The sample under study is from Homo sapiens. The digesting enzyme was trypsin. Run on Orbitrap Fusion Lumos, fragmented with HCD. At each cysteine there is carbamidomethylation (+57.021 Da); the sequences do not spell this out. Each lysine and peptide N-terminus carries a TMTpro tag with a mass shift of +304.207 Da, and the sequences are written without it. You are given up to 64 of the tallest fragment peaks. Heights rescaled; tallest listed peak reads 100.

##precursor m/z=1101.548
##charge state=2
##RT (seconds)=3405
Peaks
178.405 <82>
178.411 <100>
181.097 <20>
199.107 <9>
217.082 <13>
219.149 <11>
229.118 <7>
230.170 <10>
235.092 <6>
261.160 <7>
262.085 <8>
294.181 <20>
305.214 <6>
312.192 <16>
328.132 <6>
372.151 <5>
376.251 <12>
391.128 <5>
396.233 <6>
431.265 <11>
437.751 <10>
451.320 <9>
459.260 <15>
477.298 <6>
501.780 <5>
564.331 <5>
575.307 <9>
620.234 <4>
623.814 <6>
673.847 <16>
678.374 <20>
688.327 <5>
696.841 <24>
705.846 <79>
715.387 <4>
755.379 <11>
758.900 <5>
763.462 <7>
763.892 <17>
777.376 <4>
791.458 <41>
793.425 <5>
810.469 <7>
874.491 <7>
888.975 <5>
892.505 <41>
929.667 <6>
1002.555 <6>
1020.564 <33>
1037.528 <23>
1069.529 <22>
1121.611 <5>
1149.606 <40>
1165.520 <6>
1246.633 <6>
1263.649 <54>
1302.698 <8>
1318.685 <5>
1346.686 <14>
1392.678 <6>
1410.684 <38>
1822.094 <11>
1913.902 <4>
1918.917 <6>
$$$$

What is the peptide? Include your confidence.
ATSNLTQENM(ox)PTLFVES
Reliability: confident

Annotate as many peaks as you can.
217.082 [y2-H2O]; 235.092 [y2]; 294.181 [PTL-H2O internal]; 305.214 [whole tag]; 312.192 [PTL internal]; 372.151 [QEN internal]; 376.251 [b1]; 391.128 [ENM(ox) internal]; 459.260 [PTLF internal]; 477.298 [b2]; 564.331 [b3]; 678.374 [b4]; 763.462 [a5]; 791.458 [b5]; 874.491 [b6-H2O]; 892.505 [b6]; 1002.555 [b7-H2O]; 1020.564 [b7]; 1121.611 [a8]; 1149.606 [b8]; 1246.633 [b9-NH3]; 1263.649 [b9]; 1346.686 [b10-CH4SO]; 1392.678 [b10-H2O]; 1410.684 [b10]

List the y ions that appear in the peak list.
y2.